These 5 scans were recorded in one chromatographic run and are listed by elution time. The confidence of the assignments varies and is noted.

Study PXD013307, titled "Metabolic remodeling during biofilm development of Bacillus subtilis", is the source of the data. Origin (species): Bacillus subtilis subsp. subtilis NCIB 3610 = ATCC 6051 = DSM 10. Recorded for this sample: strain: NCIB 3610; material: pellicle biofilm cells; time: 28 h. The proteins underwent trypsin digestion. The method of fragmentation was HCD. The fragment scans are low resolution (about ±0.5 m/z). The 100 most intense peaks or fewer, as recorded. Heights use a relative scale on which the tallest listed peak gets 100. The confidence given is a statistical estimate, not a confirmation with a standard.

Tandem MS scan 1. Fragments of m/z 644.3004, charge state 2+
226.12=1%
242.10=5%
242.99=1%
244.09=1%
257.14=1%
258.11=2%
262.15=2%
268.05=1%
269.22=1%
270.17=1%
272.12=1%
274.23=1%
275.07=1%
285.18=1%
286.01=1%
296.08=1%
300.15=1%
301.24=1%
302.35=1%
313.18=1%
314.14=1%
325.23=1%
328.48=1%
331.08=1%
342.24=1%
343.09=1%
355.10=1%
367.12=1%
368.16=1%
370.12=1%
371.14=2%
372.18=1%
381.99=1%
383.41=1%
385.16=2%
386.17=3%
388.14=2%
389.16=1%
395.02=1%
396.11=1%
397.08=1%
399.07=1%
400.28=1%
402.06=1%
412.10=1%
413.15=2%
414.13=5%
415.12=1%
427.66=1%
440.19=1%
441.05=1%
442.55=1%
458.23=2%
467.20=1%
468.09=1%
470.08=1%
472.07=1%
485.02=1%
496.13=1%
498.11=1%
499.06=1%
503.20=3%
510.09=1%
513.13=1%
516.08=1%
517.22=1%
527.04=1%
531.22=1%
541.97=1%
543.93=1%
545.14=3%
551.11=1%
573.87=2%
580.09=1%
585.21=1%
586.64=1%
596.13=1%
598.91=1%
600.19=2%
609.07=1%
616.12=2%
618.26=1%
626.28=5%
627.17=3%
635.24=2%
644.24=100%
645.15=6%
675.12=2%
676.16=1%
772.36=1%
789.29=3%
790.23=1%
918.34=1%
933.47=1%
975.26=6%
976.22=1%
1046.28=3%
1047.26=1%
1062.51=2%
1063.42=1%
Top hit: GALAGENGN[+0.9840]DNVR 85%; or GALAGENGNDN[+0.9840]VR 10%
Positional isomers that this scan does not fully resolve.
Peak assignments for the leading candidate:
- y(2), 274.23
- y(3), 388.14
- y(4), 503.20
- y(5), 618.26
- y(6), 675.12
- y(7), 789.29
- y(8), 918.34
- y(9), 975.26
- y(10), 1046.28
- b(3), 242.10
- b(4), 313.18
- b(5), 370.12
- y(3)-NH3, 371.14
- p-H2O 2+, 635.24
- y(3) 13C, 389.16
- y(6) 13C, 676.16
- y(7) 13C, 790.23
- y(9) 13C, 976.22
- y(10) 13C, 1047.26

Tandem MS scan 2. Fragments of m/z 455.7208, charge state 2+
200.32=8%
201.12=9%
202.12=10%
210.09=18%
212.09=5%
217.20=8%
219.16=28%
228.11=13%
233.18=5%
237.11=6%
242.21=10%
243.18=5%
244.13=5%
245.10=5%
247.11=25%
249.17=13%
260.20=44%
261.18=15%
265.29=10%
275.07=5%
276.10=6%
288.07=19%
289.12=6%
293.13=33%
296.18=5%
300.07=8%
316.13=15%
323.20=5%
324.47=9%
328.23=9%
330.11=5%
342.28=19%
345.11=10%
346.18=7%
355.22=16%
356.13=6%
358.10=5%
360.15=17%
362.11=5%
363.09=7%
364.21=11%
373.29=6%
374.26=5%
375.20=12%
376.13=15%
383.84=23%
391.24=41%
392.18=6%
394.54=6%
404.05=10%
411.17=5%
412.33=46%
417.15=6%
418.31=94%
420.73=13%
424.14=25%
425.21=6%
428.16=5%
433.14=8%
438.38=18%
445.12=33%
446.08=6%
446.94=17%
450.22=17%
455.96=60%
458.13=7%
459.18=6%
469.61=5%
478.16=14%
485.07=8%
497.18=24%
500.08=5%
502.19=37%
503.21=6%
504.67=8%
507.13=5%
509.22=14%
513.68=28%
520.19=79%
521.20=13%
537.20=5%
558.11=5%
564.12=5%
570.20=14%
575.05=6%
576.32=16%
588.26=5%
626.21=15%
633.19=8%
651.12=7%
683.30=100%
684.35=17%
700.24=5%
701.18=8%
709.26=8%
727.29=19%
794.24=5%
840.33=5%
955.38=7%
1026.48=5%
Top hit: GST[-18.0106]YEMLK 80%; or GS[-18.0106]TYEMLK 10%
Positional isomers that this scan does not fully resolve.
Peak assignments for the leading candidate:
- y(2), 260.20
- y(3), 391.24
- y(5), 683.30
- y(5) 2+, 342.28
- y(6) 2+, 383.84
- b(3), 228.11
- y(2)-H2O, 242.21
- y(7)-H2O 2+, 418.31
- b(3)-H2O, 210.09
- b(5)-H2O, 502.19
- b(6)-H2O, 633.19
- y(4) or b(5), 520.19
- p-H2O 2+, 446.94
- y(3) 13C, 392.18
- y(5) 13C, 684.35

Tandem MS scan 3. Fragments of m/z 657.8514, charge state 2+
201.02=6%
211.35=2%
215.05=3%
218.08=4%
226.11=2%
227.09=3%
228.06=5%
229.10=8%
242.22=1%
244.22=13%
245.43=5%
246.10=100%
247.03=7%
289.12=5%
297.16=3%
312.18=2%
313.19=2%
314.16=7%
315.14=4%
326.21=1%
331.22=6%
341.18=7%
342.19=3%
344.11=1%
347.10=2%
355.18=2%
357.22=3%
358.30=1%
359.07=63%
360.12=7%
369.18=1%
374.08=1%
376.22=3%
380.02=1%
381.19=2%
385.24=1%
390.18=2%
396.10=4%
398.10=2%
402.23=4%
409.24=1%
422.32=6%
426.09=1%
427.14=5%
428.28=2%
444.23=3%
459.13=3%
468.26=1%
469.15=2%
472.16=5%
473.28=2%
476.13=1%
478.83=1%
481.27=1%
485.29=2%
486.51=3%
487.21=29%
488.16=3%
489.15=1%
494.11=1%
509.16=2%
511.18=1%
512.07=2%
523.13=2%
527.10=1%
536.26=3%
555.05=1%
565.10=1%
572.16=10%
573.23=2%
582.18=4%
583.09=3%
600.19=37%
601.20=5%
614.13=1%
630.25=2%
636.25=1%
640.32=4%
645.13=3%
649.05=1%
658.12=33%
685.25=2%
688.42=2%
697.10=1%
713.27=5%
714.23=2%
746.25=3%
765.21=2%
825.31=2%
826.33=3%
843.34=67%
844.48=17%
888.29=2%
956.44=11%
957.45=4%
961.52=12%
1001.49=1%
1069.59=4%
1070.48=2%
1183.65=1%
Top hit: ELNERANQLAR selected as M+1 70%
Peak assignments:
- y(2), 246.10
- y(3), 359.07
- y(4), 487.21
- y(9) 2+, 536.26
- b(6), 713.27
- y(2)-H2O, 228.06
- y(2)-NH3, 229.10
- y(3)-H2O, 341.18
- a(2), 215.05
- a(6), 685.25
- y(3) 13C, 360.12
- y(4) 13C, 488.16
- b(6) 13C, 714.23

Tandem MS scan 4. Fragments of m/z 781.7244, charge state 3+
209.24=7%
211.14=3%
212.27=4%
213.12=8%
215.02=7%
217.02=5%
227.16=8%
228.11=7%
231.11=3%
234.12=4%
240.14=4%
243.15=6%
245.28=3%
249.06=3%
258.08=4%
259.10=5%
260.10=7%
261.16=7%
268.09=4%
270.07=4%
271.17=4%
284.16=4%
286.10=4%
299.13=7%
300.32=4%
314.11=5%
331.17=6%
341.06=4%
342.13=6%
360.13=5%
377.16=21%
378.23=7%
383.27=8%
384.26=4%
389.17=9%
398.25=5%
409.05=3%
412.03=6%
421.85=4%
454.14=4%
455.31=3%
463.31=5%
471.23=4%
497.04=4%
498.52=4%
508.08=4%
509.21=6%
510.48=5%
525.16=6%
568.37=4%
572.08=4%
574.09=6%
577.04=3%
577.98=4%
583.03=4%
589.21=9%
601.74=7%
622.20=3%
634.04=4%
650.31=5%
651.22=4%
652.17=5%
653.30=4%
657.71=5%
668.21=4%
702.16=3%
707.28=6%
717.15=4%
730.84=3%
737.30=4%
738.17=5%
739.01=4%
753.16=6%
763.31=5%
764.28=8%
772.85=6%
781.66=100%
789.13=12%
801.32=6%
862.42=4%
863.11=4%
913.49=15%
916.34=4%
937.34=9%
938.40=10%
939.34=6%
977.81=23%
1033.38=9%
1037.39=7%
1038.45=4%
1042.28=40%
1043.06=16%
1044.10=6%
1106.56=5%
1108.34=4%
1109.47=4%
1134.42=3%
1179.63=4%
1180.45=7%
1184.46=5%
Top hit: MKEETFYLVREDVLPDAMR selected as M+1 99%
Peak assignments:
- y(3), 377.16
- y(5), 589.21
- y(7), 801.32
- y(8), 916.34
- y(12) 2+, 707.28
- y(13) 2+, 789.13
- y(14) 2+, 862.42
- y(16) 2+, 977.81
- y(17) 2+, 1042.28
- b(2), 260.10
- b(3), 389.17
- y(3)-NH3, 360.13
- y(17)-NH3 2+ or y(17)-H2O 2+, 1033.38
- y(3) 13C, 378.23

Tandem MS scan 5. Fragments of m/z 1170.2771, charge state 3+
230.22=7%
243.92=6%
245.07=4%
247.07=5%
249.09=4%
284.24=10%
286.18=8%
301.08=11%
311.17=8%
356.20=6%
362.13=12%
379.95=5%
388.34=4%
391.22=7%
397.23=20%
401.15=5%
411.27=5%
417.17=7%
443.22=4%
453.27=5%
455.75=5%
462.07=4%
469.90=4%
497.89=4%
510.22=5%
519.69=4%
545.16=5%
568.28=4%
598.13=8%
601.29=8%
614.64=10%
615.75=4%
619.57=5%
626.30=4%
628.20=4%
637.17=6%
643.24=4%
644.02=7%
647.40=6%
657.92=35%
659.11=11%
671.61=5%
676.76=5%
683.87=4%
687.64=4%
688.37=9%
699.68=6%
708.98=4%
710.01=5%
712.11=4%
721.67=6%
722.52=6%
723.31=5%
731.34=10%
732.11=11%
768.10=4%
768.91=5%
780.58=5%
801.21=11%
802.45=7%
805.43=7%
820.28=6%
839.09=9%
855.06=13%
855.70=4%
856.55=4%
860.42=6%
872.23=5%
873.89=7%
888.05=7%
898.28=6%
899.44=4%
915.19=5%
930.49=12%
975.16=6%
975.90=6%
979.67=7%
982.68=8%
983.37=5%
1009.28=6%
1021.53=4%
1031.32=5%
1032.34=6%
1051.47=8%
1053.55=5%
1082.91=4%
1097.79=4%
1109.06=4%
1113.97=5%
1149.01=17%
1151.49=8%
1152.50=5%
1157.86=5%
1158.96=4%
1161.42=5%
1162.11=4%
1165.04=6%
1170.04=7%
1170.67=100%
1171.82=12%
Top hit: AVLLIHDM[+15.9949]QNYFVDAFTAGASPVTELSANIRK selected as M+1 95%
Peak assignments:
- y(5), 601.29
- y(6), 688.37
- y(8), 930.49
- y(21) 3+, 732.11
- b(3), 284.24
- b(4), 397.23
- b(6), 647.40
- b(10), 1151.49
- b(15) 2+, 873.89
- y(2)-NH3, 286.18
- b(11) 2+ or y(12) 2+, 657.92
- b(10) 13C, 1152.50